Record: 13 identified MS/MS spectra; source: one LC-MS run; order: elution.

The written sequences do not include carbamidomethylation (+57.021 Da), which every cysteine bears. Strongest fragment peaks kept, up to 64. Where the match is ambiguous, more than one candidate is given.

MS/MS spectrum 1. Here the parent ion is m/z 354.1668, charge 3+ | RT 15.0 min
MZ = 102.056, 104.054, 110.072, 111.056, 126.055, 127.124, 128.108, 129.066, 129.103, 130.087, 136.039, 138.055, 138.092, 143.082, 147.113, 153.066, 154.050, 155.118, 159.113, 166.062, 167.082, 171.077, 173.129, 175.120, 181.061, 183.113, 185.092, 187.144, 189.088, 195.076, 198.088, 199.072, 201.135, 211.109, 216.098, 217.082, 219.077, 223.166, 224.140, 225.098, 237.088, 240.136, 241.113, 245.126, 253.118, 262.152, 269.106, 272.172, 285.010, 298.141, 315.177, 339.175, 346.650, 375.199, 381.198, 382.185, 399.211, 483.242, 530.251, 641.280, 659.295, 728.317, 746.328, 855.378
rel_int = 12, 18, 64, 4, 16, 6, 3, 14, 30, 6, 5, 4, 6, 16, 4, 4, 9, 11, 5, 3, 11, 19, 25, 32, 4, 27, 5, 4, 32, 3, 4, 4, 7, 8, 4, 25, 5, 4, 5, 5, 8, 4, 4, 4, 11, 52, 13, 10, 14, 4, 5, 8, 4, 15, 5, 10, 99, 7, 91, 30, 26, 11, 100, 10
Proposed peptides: {"NTVSEMHSR": "99%"}
Monoisotopic mass: 1059.4767 Da
Precursor neutral mass: 1059.479 Da
Order not shown by the fragments: N1-T2
Peak identities:
  175.120 y1
  262.152 y2
  399.211 y3
  530.251 y4
  659.295 y5
  746.328 y6
  216.098 b2
  245.126 y2-NH3
  381.198 y3-H2O
  382.185 y3-NH3
  641.280 y5-H2O
  728.317 y6-H2O
  198.088 b2-H2O
  199.072 b2-NH3
  298.141 b3-NH3
  189.088 int SE-CO
  217.082 int SE
  225.098 int HS
  241.113 int MH-CO
  269.106 int MH
  102.056 imm(E)
  104.054 imm(M)
  110.072 imm(H)

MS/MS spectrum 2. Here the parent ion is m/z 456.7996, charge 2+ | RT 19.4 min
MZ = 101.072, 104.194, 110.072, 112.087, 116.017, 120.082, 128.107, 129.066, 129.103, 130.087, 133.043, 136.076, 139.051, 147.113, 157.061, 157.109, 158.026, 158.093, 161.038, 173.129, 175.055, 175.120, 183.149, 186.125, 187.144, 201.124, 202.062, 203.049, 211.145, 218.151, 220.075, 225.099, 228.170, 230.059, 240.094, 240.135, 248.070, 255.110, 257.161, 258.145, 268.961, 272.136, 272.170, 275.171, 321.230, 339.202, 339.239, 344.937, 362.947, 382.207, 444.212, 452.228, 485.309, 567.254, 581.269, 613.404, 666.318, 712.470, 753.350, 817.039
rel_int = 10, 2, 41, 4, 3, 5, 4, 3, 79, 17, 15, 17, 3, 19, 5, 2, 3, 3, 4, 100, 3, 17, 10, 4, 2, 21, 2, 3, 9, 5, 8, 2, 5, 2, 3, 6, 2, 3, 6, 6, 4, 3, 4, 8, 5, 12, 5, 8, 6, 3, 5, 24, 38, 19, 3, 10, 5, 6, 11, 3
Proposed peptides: {"SIVKPIQK": "98%"}
Monoisotopic mass: 911.5804 Da
Protein: Methyl-accepting chemotaxis protein (HMPREF9195_02195, A0AA87NPN1)
Precursor neutral mass: 911.585 Da
Order not shown by the fragments: S1-I2, P5-I6
Peak identities:
  147.113 y1
  275.171 y2
  485.309 y4
  613.404 y5
  712.470 y6
  201.124 b2
  129.103 y1-H2O
  130.087 y1-NH3
  257.161 y2-H2O
  258.145 y2-NH3
  173.129 a2
  339.202 int PIQ
  339.239 int KPI
  101.072 imm(Q)

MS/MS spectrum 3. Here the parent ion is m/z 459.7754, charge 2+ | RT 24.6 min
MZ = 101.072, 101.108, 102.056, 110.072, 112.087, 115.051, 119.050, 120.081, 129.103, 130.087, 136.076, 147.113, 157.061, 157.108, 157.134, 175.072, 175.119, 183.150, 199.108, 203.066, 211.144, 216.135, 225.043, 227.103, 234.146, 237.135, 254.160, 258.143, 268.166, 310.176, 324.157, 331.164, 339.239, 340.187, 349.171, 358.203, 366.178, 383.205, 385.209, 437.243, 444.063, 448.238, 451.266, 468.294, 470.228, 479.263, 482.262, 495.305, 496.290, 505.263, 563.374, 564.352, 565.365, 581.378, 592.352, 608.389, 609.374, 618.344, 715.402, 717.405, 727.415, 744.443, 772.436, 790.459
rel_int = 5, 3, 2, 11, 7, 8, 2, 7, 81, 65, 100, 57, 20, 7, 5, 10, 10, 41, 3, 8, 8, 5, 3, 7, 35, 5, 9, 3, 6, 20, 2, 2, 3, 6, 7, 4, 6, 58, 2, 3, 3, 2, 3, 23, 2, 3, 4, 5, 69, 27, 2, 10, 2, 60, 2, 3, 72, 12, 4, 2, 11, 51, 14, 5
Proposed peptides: {"RPEILYK": "95%"}
Monoisotopic mass: 917.5335 Da
Precursor neutral mass: 917.536 Da
Order not shown by the fragments: R1-P2
Peak identities:
  147.113 y1
  310.176 y2
  254.160 b2
  383.205 b3
  496.290 b4
  609.374 b5
  772.436 b6
  129.103 y1-H2O
  130.087 y1-NH3
  237.135 b2-NH3
  366.178 b3-NH3
  479.263 b4-NH3
  592.352 b5-NH3
  468.294 a4
  581.378 a5
  744.443 a6
  451.266 prec-NH3^2
  199.108 int PE-CO
  227.103 int PE
  340.187 int PEI
  101.108 imm(K)
  102.056 imm(E)
  112.087 imm(R-NH3)
  136.076 imm(Y)
Apparently also in the isolation window: SDPIGVDSK (2+), giving b2 203.066, y2 234.146, y3 349.171, y4 448.238, b5 470.228, y5 505.263, y6 618.344, y7 715.402

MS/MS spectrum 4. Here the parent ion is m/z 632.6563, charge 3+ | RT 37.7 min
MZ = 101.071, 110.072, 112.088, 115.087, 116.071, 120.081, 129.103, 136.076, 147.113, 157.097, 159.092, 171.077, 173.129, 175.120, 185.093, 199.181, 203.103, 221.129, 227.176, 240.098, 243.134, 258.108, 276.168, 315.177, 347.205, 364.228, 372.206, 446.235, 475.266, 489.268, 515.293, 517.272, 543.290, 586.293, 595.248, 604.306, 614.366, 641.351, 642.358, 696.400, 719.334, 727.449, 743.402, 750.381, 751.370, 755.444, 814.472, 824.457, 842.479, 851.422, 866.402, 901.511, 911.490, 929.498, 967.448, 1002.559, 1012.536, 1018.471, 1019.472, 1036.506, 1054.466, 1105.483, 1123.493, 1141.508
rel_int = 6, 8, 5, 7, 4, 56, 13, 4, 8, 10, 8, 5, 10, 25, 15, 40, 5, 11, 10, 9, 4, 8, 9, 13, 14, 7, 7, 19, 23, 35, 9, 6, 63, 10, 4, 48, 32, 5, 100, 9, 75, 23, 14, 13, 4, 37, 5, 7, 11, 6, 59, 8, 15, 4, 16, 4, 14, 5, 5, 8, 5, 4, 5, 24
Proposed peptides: {"TVRGEVISSTFDEQATR": "99%"}
Monoisotopic mass: 1894.9385 Da
Protein: Transcription termination factor Rho (rho, A0AA87NL78)
Precursor neutral mass: 1894.947 Da
Order not shown by the fragments: T1-E5
Peak identities:
  175.120 y1
  276.168 y2
  347.205 y3
  475.266 y4
  604.306 y5
  719.334 y6
  866.402 y7
  967.448 y8
  1141.508 y10
  543.290 b5
  642.358 b6
  755.444 b7
  842.479 b8
  929.498 b9
  586.293 y5-H2O
  1123.493 y10-H2O
  824.457 b8-H2O
  911.490 b9-H2O
  1012.536 b10-H2O
  173.129 a2
  515.293 a5
  614.366 a6
  727.449 a7
  901.511 a9
  240.098 int EQ-H2O
  258.108 int EQ
  101.071 imm(Q)
  112.088 imm(R-NH3)
  120.081 imm(F)
Apparently also in the isolation window: LINATGGFPASSK (2+), giving y1 147.113, b2 227.176, y5 489.268, y8 750.381, y9 851.422, y11 1036.506

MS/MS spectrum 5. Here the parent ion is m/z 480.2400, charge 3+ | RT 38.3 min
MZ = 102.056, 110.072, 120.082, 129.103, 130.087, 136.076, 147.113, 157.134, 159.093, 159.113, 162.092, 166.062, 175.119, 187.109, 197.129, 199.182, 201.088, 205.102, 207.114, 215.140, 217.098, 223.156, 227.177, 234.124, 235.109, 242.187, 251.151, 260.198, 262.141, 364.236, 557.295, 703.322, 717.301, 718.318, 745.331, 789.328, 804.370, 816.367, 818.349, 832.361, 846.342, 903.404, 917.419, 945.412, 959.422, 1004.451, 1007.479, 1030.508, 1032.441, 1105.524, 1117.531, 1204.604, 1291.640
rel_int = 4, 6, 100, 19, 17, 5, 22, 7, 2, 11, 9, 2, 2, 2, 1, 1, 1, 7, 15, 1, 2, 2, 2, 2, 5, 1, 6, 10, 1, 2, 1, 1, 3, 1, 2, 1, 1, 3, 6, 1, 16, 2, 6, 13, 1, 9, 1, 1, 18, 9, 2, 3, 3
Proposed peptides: {"FSVGGMRDEAEIK": "90%"}
Monoisotopic mass: 1437.6922 Da
Precursor neutral mass: 1437.698 Da
Order not shown by the fragments: G4-E11
Peak identities:
  147.113 y1
  260.198 y2
  1105.524 y10
  1204.604 y11
  1291.640 y12
  235.109 b2
  129.103 y1-H2O
  130.087 y1-NH3
  242.187 y2-H2O
  1030.508 y9-H2O
  217.098 b2-H2O
  207.114 a2
  159.113 int SV-CO
  187.109 int SV
  201.088 int EA
  102.056 imm(E)
  120.082 imm(F)

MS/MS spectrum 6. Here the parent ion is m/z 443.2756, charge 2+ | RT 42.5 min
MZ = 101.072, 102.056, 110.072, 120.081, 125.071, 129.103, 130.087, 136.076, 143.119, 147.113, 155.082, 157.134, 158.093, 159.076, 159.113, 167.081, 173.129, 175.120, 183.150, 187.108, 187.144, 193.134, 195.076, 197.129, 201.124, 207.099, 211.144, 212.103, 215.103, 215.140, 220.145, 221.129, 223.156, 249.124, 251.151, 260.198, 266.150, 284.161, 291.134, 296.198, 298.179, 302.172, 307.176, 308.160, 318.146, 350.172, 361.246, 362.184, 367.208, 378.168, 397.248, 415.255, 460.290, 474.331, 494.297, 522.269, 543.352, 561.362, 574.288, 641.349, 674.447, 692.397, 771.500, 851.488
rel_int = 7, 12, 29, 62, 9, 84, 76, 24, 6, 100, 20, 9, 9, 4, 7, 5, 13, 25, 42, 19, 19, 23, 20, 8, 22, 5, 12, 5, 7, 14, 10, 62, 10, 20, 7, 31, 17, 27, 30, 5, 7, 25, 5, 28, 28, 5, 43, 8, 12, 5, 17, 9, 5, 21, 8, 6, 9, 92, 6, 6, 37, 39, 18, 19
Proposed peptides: {"NPLSLTIK": "99%"}
Monoisotopic mass: 884.5331 Da
Precursor neutral mass: 884.537 Da
Order not shown by the fragments: none
Peak identities:
  147.113 y1
  260.198 y2
  361.246 y3
  474.331 y4
  561.362 y5
  674.447 y6
  771.500 y7
  212.103 b2
  129.103 y1-H2O
  130.087 y1-NH3
  543.352 y5-H2O
  195.076 b2-NH3
  307.176 b3-H2O
  308.160 b3-NH3
  284.161 int SLT-H2O
  298.179 int PLS
  302.172 int SLT
  415.255 int LSLT

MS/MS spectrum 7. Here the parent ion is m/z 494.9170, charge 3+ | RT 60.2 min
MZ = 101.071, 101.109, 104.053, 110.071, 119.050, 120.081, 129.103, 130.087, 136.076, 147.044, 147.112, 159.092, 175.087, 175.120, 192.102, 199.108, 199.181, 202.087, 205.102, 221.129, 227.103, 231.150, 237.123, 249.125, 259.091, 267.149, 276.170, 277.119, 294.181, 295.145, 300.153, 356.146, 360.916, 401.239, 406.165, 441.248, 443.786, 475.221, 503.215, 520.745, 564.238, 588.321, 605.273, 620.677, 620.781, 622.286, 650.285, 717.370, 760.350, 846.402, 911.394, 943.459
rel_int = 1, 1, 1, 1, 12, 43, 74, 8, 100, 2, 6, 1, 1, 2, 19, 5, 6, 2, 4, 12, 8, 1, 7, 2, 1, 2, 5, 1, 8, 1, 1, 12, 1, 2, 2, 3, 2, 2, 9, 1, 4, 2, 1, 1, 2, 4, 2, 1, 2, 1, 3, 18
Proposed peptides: {"YTFKPEEFFFK": "99%"}
Monoisotopic mass: 1481.7231 Da
Protein: Beta-hydroxyacyl-(Acyl-carrier-protein) dehydratase FabZ (HMPREF9195_00444, A0AA87NTM8)
Precursor neutral mass: 1481.729 Da
Order not shown by the fragments: Y1-K4
Peak identities:
  147.112 y1
  294.181 y2
  441.248 y3
  221.129 y3^2
  588.321 y4
  717.370 y5
  846.402 y6
  943.459 y7
  129.103 y1-H2O
  130.087 y1-NH3
  276.170 y2-H2O
  237.123 a2
  199.108 int PE-CO
  227.103 int PE
  249.125 int TF
  259.091 int EE
  267.149 int FF-CO
  277.119 int EF
  295.145 int FF
  356.146 int PEE
  503.215 int PEEF
  650.285 int PEEFF
  101.109 imm(K)
  120.081 imm(F)
  136.076 imm(Y)

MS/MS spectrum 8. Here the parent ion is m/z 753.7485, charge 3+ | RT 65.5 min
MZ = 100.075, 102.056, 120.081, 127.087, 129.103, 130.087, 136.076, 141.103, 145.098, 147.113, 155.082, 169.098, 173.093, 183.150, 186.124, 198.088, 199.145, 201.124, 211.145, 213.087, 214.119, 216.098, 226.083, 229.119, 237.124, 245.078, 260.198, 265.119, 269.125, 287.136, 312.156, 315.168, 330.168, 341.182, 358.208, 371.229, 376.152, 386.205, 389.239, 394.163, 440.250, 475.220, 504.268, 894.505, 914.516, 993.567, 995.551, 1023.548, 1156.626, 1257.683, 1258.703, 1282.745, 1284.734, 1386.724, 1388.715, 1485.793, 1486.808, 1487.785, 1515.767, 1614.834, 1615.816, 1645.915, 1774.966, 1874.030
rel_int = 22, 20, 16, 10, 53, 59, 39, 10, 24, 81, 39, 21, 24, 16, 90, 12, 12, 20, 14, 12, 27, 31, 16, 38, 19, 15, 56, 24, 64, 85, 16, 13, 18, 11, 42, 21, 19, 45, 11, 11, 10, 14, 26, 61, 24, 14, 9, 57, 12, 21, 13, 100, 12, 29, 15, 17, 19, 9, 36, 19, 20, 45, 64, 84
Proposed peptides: {"ATNVVETYVPIRDALIDEIK": "99%"}
Monoisotopic mass: 2258.2158 Da
Protein: 5'-Nucleotidase C-terminal domain-containing protein (HMPREF9195_01411, A0AA87NRB0)
Precursor neutral mass: 2258.224 Da
Order not shown by the fragments: A1-T2, T7-V9, P10-I16
Peak identities:
  147.113 y1
  260.198 y2
  389.239 y3
  504.268 y4
  1282.745 y11
  1645.915 y14
  1774.966 y15
  1874.030 y16
  173.093 b2
  287.136 b3
  386.205 b4
  129.103 y1-H2O
  130.087 y1-NH3
  371.229 y3-H2O
  155.082 b2-H2O
  269.125 b3-H2O
  145.098 a2
  358.208 a4
  183.150 int PI-CO
  186.124 int NV-CO
  198.088 int TN-H2O
  199.145 int VV
  201.124 int VE-CO
  211.145 int PI
  214.119 int NV
  216.098 int TN
  229.119 int VE
  237.124 int TY-CO
  245.078 int DE
  265.119 int TY
  312.156 int VET-H2O
  315.168 int TNV
  330.168 int VET
  376.152 int ETY-H2O
  394.163 int ETY
  102.056 imm(E)
  136.076 imm(Y)

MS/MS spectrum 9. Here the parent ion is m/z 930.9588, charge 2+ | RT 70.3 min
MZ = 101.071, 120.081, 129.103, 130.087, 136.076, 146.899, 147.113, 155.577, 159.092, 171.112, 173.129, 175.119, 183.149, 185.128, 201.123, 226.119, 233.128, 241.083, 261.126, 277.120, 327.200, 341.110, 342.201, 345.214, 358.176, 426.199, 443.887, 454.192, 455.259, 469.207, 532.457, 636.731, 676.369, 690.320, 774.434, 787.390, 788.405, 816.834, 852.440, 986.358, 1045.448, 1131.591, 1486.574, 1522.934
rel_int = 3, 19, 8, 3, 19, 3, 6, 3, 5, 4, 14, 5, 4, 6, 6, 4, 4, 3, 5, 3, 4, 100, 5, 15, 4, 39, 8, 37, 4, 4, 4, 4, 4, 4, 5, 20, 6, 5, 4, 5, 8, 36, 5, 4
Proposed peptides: {"[Gln->pyro-Glu]-QDNLFEPPYSTLQPTK": "90%"}
Monoisotopic mass: 1859.8941 Da
Protein: ArgE/DapE family peptidase (HMPREF9195_02074, A0AA87TE75)
Precursor neutral mass: 1859.903 Da
Order not shown by the fragments: Q1-N3, F5-E6, P7-Y9, S10-Q13, P14-T15
Peak identities:
  147.113 y1
  345.214 y3
  774.434 y7
  1131.591 y10
  341.110 b3
  454.192 b4
  129.103 y1-H2O
  130.087 y1-NH3
  327.200 y3-H2O
  455.259 y4-H2O
  426.199 a4
  226.119 int QP
  233.128 int PY-CO
  261.126 int PY
  277.120 int FE
  358.176 int PPY
  101.071 imm(Q)
  120.081 imm(F)
  136.076 imm(Y)

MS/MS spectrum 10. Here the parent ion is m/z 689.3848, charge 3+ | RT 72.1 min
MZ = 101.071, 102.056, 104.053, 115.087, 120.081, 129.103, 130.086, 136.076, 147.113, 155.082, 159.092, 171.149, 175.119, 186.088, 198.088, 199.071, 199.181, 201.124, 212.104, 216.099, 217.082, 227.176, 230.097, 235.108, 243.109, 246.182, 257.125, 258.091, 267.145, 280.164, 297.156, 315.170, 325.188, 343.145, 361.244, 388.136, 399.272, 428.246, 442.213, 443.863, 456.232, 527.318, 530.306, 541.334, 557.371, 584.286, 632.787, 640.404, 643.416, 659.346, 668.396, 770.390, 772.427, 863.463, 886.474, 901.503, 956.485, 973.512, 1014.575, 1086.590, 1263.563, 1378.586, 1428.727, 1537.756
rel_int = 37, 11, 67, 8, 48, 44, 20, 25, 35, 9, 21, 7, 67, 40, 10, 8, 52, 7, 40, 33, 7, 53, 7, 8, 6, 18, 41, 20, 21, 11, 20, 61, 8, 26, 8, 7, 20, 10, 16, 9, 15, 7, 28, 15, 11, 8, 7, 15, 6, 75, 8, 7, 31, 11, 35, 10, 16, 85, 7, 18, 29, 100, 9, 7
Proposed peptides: {"NAALPCIAAAVLTDQPVTLK": "90%"}
Monoisotopic mass: 2065.1242 Da
Protein: UDP-N-acetylglucosamine 1-carboxyvinyltransferase (murA, A0AA87NT94)
Precursor neutral mass: 2065.133 Da
Order not shown by the fragments: N1-A2, L4-V11, T13-Q15, P16-V17, T18-L19
Peak identities:
  147.113 y1
  361.244 y3
  557.371 y5
  901.503 y8
  1014.575 y9
  186.088 b2
  257.125 b3
  129.103 y1-H2O
  130.086 y1-NH3
  668.396 y6-NH3
  101.071 imm(Q)
Apparently also in the isolation window: ILVSQVPGGMLSNLENQLR (3+), giving y1 175.119, b2 227.176, y4 530.306, b5 541.334, b6 640.404, y5 659.346, y7 886.474, y8 973.512, y9 1086.590, y13 1428.727

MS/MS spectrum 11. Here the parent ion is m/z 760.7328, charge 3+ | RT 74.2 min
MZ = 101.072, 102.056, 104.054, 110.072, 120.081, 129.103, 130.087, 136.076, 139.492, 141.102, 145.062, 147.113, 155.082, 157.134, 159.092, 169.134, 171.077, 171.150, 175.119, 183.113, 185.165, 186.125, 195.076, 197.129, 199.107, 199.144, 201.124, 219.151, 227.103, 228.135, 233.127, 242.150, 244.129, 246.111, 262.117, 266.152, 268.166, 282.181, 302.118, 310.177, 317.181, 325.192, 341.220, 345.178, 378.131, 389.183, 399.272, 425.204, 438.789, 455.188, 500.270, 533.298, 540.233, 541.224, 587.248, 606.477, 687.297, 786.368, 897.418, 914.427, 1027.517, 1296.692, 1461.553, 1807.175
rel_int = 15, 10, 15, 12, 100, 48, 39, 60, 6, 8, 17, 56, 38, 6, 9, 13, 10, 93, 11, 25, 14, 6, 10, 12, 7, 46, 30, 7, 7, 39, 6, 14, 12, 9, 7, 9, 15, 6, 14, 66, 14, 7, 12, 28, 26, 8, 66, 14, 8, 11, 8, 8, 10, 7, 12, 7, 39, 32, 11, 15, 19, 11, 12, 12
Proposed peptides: {"VVTSGVITDNPGLLQVFDDYK": "90%"}
Monoisotopic mass: 2279.1685 Da
Protein: Benzoyl-CoA reductase, subunit C (HMPREF9195_01437, A0AA87NRR8)
Precursor neutral mass: 2279.177 Da
Order not shown by the fragments: T3-L13
Peak identities:
  147.113 y1
  310.177 y2
  425.204 y3
  540.233 y4
  687.297 y5
  786.368 y6
  914.427 y7
  1027.517 y8
  199.144 b2
  129.103 y1-H2O
  130.087 y1-NH3
  282.181 b3-H2O
  171.150 a2
  145.062 int SG
  155.082 int PG
  183.113 int VT-H2O
  201.124 int VT
  228.135 int QV
  242.150 int LQ
  244.129 int SGV
  246.111 int TSG
  268.166 int PGL
  341.220 int LQV
  345.178 int VTSG
  378.131 int FDD
  101.072 imm(Q)
  120.081 imm(F)
  136.076 imm(Y)

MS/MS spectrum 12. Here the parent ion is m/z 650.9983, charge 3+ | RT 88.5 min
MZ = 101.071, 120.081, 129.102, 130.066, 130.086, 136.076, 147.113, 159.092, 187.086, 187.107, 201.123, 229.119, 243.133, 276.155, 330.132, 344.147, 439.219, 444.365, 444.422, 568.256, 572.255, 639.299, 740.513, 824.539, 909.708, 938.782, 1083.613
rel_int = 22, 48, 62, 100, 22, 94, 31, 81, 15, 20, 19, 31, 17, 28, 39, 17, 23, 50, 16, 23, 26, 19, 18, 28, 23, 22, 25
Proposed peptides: {"VDDLEVWTQLLAEYEK": "90%"}
Monoisotopic mass: 1949.9622 Da
Protein: Probable sugar-binding periplasmic protein (HMPREF9195_01802, A0AA87TFX1)
Precursor neutral mass: 1949.973 Da
Order not shown by the fragments: V1-D3, L4-E5, V6-L11
Peak identities:
  147.113 y1
  276.155 y2
  439.219 y3
  568.256 y4
  639.299 y5
  330.132 b3
  572.255 b5
  129.102 y1-H2O
  130.086 y1-NH3
  130.066 y2-NH3^2
  187.107 a2
  201.123 int DL-CO
  229.119 int DL
  243.133 int LE
  344.147 int DDL
  101.071 imm(Q)
  136.076 imm(Y)
  159.092 imm(W)

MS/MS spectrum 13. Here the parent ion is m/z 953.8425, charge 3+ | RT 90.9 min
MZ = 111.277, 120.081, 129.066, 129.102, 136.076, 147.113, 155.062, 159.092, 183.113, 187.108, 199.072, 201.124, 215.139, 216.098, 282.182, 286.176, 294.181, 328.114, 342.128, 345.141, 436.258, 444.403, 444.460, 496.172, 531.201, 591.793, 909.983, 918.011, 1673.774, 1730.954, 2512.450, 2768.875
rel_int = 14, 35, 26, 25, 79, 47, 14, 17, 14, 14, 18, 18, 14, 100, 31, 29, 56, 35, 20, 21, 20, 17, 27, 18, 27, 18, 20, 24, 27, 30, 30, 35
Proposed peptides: {"TNEADISVVLSPEDAQKLESALLAAFK": "90%"}
Monoisotopic mass: 2858.4913 Da
Protein: V-type proton ATPase subunit E (HMPREF9195_00221, A0AA87NSX1)
Precursor neutral mass: 2858.506 Da
Order not shown by the fragments: T1-N2, A4-D5, I6-S11, P12-L23
Peak identities:
  147.113 y1
  294.181 y2
  183.113 y3^2
  436.258 y4
  1730.954 y16
  216.098 b2
  345.141 b3
  531.201 b5
  129.102 y1-H2O
  199.072 b2-NH3
  328.114 b3-NH3
  187.108 int SV
  201.124 int IS
  286.176 int SVV
  342.128 int PED
  120.081 imm(F)

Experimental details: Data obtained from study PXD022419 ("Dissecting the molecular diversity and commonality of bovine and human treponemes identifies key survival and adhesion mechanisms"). Sample details: material: cell pellet. Digestion enzyme: trypsin. Measured on Q Exactive.